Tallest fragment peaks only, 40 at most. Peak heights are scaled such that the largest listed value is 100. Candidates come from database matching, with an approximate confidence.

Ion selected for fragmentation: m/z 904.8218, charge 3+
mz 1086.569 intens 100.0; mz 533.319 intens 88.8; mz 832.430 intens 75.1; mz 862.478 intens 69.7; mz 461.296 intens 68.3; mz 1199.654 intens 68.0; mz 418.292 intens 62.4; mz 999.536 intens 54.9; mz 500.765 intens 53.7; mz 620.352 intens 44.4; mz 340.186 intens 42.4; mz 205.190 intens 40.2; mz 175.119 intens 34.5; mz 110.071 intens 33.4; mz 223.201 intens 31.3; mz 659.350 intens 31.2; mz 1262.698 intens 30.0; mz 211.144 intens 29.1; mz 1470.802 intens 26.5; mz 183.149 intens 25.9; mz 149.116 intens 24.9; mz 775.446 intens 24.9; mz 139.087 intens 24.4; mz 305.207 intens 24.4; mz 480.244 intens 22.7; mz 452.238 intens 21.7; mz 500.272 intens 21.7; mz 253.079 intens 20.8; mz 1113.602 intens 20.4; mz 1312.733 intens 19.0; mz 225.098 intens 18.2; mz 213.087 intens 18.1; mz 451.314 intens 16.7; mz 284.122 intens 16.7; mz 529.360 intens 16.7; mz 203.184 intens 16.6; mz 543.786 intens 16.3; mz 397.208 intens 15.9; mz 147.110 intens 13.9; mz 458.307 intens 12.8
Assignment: (itraq8)-IDSPDAPLEGTIISHSVW(diox)GILR - 90%
Formula: C114[13C]7H194N31[15N]O38
Precursor mass error: -0.0 ppm
Intensity explained: 69%
Bond coverage: 14 of 21
Precursor neutral mass: 2711.444 Da
Order taken from the database: P4-D5, A6-L8, G10-T11, V17-W18, G19-L21
What each peak is: 110.071 = imm. H, 175.119 = y1, 183.149 = internal-PL-CO, 211.144 = internal-PL, 213.087 = internal-PD, 225.098 = internal-SH, 284.122 = internal-PDA, 340.186 = internal-PLE, 397.208 = internal-DAPL, 418.292 = b1, 458.307 = y4, 500.272 = y8++, 533.319 = b2, 543.786 = y9++, 620.352 = b3, 659.350 = y5-NH3, 775.446 = y6, 832.430 = b5, 862.478 = y7, 999.536 = y8, 1086.569 = y9, 1113.602 = b8, 1199.654 = y10, 1312.733 = y11, 1470.802 = y13

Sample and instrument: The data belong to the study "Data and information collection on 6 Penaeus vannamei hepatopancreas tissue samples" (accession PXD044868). The sample under study is from Penaeus vannamei. Experimental condition: material: hepatopancreas; treatment: white spot syndrome virus infection; time: 12 h post infection. Digestion: trypsin. The experiment used Q Exactive HF as its mass spectrometer.